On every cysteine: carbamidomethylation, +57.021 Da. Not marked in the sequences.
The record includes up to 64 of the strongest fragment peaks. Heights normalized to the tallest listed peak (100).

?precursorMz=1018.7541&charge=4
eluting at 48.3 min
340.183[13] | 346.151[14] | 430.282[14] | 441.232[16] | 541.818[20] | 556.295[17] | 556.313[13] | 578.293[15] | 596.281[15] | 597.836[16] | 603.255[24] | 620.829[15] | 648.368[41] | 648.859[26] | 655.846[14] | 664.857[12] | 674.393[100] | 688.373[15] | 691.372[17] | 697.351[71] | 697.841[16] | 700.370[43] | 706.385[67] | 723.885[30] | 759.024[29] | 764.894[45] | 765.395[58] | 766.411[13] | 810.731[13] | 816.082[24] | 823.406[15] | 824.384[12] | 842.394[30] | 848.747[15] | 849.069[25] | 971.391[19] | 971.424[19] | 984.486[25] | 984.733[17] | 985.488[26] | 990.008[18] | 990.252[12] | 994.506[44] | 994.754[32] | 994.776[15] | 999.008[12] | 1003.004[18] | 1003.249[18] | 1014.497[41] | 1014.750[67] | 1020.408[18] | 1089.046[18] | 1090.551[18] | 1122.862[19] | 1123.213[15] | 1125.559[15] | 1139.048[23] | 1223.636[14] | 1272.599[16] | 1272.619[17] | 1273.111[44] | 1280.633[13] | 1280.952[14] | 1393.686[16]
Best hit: HPELTKPPPLM(ox)AAEPTAPLSHSASSDPADRLS(ph)PFLAAR (confidence 0.60)
Peak labels:
674.393  y6
697.351  y12(2+)
1014.750  precursor-NH3(4+) iso1
706.385  b6
765.395  b14(2+) iso1
764.894  b14(2+)
1273.111  y24(2+) iso1
700.370  b13(2+)
1014.497  precursor-NH3(4+)
648.368  y12-H3PO4(2+)
759.024  y21(3+)
984.486  y37(4+)
1122.862  y32(3+)
1089.046  y21-H3PO4(2+)
691.372  b13-H2O(2+)
984.733  y37(4+) iso1
1272.619  y24(2+)
441.232  int PELT
1393.686  y12
848.747  y24(3+)
578.293  b5
620.829  b11-NH3(2+)
688.373  b6-H2O
655.846  b12-H2O(2+)
346.151  b3-H2O
1223.636  y24-H3PO4(2+)
430.282  y4
340.183  int PEL
664.857  b12(2+)
824.384  y7-NH3

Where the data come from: The sample was obtained from Homo sapiens. Proteogenomic study of adenocarcinoma of the esophagogastric junction (AEG), profiling the proteome and phosphoproteome of tumor tissues and paired normal adjacent tissues from 103 untreated patients. Tumor versus normal differences and proteomic subtypes of tumors were examined. Peptides were produced with trypsin as the protease. MS/MS acquired on autoflex.